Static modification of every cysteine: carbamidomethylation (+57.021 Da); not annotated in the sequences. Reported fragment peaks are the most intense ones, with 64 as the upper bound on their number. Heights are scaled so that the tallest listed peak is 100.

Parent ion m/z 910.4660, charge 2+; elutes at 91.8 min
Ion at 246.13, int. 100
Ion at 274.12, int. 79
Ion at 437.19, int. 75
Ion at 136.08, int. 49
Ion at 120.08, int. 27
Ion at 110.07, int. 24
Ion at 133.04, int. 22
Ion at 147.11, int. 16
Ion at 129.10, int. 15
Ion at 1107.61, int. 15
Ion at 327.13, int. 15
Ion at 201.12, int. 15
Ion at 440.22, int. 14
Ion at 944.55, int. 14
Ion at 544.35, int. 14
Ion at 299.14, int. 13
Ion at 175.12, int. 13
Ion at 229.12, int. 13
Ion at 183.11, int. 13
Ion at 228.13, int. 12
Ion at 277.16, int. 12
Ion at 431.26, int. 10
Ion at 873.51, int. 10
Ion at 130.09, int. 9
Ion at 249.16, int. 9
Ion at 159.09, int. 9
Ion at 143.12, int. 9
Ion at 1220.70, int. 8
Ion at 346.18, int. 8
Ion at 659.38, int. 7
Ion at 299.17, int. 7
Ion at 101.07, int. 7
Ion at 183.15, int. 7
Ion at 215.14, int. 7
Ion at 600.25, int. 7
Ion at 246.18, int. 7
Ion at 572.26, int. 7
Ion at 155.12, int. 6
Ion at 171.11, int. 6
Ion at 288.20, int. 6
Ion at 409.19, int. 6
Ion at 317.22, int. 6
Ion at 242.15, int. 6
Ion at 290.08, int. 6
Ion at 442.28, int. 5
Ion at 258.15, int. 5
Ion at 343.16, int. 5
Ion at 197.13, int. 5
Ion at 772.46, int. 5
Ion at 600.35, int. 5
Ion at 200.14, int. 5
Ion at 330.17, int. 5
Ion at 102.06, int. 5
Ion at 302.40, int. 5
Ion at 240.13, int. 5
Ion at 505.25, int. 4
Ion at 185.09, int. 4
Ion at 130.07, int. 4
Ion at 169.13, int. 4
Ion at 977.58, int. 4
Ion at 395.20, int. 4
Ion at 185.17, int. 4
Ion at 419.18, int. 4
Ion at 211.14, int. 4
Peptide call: CLYYLYATLDLNAVK
Reliability: confident
PTMs: only the fixed ones; Molecular formula: C85H130N18O24S; Intensity explained: 76%; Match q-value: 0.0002; Source protein: Sister chromatid cohesion protein PDS5 homolog B (PDS5B, Q9NTI5); Location: 476-490; Organism: Homo sapiens; Measured neutral mass: 1818.917 Da; Order not shown by the fragments: C1-L2
Peak identities:
ion	m/z
y1-H2O	129.10
y1-NH3	130.09
a1	133.04
immonium Y	136.08
int(AV-CO)	143.12
y1	147.11
int(AV)	171.11
int(TL-H2O)	197.13
int(LN-CO)	200.14
int(LD-CO)	201.12
int(TL)	215.14
int(LN)	228.13
int(LD)	229.12
a2	246.13
y2	246.18
int(LY-CO)	249.16
b2	274.12
int(LY)	277.16
int(YY-CO)	299.14
int(LNA)	299.17
y3	317.22
int(YY)	327.13
int(TLD)	330.17
int(DLN)	343.16
a3	409.19
b3-H2O	419.18
y4	431.26
b3	437.19
int(LYY)	440.22
y5	544.35
a4	572.26
b4	600.25
y6	659.38
y7	772.46
y8	873.51
y9	944.55
y10	1107.61
y11	1220.70

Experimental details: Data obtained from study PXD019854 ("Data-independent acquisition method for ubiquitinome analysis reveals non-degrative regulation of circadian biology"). Taxonomy: Homo sapiens. Sample details: strain: U2OS; material: cells; treatment: MG132 (proteasome inhibitor); dose: 10 µM; time: 4 h; medium: DMEM with 10% fetal bovine serum; extract: diGly (K-ε-GG) antibody enrichment; fraction: pool P1. Digestion enzyme: trypsin. These are HCD spectra acquired on Q Exactive.